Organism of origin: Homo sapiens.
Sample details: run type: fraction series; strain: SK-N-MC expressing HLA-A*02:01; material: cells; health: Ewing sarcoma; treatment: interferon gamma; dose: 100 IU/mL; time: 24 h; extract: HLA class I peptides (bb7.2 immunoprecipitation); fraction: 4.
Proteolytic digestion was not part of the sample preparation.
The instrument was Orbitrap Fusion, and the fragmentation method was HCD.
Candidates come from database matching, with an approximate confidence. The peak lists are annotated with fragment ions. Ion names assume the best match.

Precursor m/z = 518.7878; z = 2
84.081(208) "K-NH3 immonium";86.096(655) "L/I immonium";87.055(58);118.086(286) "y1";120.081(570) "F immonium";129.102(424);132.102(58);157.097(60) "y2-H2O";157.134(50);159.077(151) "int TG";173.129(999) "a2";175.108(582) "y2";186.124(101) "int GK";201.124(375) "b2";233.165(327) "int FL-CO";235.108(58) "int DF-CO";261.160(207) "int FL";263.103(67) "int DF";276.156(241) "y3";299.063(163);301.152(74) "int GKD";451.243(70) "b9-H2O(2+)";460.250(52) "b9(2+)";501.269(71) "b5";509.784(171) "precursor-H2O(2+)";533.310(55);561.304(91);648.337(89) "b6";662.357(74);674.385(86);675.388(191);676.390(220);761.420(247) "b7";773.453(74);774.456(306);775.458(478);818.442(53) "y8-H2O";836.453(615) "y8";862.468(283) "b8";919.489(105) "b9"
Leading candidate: SLGKDFLTGV
Est. probability: 99%
Chemical formula: C47H77N11O15
Error: +1.0 ppm
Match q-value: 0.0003
Source protein: Caspase-4 (CASP4, P49662)
Location: 16-25
Neutral mass: 1035.561 Da